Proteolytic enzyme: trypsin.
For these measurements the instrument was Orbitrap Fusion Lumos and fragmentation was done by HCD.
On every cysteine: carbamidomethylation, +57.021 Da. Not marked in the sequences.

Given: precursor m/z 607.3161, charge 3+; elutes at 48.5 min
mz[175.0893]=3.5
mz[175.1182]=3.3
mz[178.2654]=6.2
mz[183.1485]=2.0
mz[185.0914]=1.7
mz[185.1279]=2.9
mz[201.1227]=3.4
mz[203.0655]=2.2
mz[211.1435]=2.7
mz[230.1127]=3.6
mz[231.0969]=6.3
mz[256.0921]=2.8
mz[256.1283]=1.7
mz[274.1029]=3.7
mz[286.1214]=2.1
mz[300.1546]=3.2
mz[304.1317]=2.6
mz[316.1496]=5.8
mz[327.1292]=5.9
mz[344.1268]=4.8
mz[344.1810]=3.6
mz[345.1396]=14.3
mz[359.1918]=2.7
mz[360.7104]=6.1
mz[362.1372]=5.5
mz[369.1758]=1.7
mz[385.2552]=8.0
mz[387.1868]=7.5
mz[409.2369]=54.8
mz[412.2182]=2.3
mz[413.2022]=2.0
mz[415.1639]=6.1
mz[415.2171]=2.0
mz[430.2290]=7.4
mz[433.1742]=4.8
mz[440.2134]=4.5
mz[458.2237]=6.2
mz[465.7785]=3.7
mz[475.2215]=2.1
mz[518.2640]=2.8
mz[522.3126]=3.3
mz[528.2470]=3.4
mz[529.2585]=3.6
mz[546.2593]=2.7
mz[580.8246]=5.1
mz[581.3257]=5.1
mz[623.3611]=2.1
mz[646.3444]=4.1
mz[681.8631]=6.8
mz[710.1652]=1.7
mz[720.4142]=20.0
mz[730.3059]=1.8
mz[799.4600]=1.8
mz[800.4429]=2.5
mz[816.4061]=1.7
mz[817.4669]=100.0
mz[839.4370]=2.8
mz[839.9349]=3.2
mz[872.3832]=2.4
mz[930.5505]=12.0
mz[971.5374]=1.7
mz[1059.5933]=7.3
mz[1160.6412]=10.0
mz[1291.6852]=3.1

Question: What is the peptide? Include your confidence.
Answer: AASDIAMTELPPTHPIR
Estimated probability: 0.99

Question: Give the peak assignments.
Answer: 175.1182 (y1), 183.1485 (int LP-CO), 185.1279 (int IA), 203.0655 (int SD), 211.1435 (int LP), 230.1127 (b3), 231.0969 (int TE), 256.0921 (int ASD-H2O), 274.1029 (int ASD), 286.1214 (int AMT-H2O), 300.1546 (int DIA), 304.1317 (int AMT), 316.1496 (int SDI), 327.1292 (b4-H2O), 344.1268 (int MTE-H2O), 344.1810 (int TEL), 345.1396 (b4), 360.7104 (y6^2), 362.1372 (int MTE), 385.2552 (y3), 387.1868 (int ASDI), 409.2369 (y7^2), 430.2290 (a5), 433.1742 (int AMTE), 440.2134 (b5-H2O), 458.2237 (b5), 465.7785 (y8^2), 475.2215 (int MTEL), 522.3126 (y4), 529.2585 (b6), 580.8246 (y10^2), 581.3257 (y10^2 13C), 623.3611 (y5), 646.3444 (y11^2), 681.8631 (y12^2), 720.4142 (y6), 799.4600 (y7-H2O), 800.4429 (y7-NH3), 817.4669 (y7), 839.4370 (y15^2), 839.9349 (y15^2 13C), 872.3832 (b9-H2O), 930.5505 (y8), 1059.5933 (y9), 1160.6412 (y10), 1291.6852 (y11)

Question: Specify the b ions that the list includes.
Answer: b3, b4, b5 and b6.

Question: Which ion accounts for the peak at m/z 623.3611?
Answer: m/z 623.3611 is assigned as y5, that is, the last 5 residues (THPIR), charge 1+.

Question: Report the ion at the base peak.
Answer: Peak at m/z 817.4669, assigned y7: the last 7 residues (PPTHPIR), charge 1+.